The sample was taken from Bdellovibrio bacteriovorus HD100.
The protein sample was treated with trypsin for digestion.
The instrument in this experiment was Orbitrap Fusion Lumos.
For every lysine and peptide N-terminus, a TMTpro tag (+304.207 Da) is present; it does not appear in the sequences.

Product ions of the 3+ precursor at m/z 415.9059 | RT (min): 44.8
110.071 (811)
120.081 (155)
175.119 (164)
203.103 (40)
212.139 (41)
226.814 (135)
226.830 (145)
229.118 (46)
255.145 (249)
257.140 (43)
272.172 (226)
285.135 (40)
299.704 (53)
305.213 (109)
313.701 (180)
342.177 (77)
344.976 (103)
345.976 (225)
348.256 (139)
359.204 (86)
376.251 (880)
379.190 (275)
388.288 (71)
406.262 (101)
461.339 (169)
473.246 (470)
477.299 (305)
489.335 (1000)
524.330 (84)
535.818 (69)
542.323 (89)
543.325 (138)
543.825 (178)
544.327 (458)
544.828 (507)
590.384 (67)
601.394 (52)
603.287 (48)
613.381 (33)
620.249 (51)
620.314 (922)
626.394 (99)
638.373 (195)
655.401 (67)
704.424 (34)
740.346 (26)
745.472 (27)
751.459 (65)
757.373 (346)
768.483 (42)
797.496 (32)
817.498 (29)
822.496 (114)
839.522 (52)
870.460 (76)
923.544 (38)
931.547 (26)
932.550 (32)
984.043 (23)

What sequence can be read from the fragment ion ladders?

At charge 3+, a precursor m/z of 415.9059 gives a neutral mass of 1244.696 Da.

We read the y series from the C-terminus, starting from water plus a proton (19.018):
y1 175.119: +156.101 = R
y2 272.172: +97.053 = P
y3 359.204: +87.032 = S
y4 473.246: +114.042 = N
y5 620.314: +147.068 = F
y6 757.373: +137.059 = H
y7 870.460: +113.087 = L/I
From the last y ion up to MH+: 375.24 = A with the terminal +304.21

Series: b; read from: N-terminus; start: a proton (1.007):
b1 376.251: +375.244 = A with the terminal +304.21
b2 489.335: +113.084 = L/I
b3 626.394: +137.059 = H

Match = AIHFNSPR, mass (calc.) = 1244.695 Da. The masses do not tell L from I, so that choice is not read from the ladders.

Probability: 99%
Fragment ions: H immonium (110.07), F immonium (120.08), y1 (175.12), y2-NH3 (255.15), int. HF-CO (257.14), y2 (272.17), int. HF (285.14), intact tag (305.21), b3^2 (313.70), y3-NH3 (342.18), a1 (348.26), y3 (359.20), b1 (376.25), y6^2 (379.19), a2 (461.34), y4 (473.25), b2 (489.34), y5-NH3 (603.29), y5 (620.31), b3 (626.39), y6-NH3 (740.35), y6 (757.37), y7 (870.46)
Another precursor seems to contribute: TALNLRPR [z=3] - b2 (477.30), b3 (590.38), y5 (655.40), b4 (704.42), y6 (768.48), y7 (839.52)